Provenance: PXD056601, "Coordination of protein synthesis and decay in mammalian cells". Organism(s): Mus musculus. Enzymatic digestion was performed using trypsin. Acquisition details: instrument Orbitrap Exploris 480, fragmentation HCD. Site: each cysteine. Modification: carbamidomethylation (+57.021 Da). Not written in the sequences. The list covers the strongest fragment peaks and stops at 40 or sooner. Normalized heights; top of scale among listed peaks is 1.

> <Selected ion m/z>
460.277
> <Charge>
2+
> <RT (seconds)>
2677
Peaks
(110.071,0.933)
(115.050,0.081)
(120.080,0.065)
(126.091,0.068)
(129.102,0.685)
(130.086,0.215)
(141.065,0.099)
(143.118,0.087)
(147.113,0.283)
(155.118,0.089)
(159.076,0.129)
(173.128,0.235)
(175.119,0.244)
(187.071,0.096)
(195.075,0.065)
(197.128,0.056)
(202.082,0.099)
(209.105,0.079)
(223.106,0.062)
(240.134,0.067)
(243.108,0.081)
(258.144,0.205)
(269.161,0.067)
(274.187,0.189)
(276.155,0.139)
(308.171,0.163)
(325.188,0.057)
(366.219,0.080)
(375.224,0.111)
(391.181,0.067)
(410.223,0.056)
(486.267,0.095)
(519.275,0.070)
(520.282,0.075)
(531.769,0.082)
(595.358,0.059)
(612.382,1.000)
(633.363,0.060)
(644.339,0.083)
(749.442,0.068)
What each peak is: 175.119 y1 +R | 612.382 y5 | 749.442 y6 +H | 375.224 y6++ | 308.171 b3 +VAH | 595.358 y5-NH3 | 143.118 a2 | 197.128 internal-PV | 209.105 internal-AH | 325.188 internal-PVQ | 110.071 imm. H
Candidate: VAHPVQLR (probable)
Modified residues: none; Theoretical neutral mass: 918.5399 Da; Intensity explained: 44%; Cleavages seen: 3 of 7; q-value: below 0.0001; From protein: Kinesin-like protein KIF1B (Kif1b, Q60575); Location: 612-619; Order taken from the database: V1-A2, P4-L7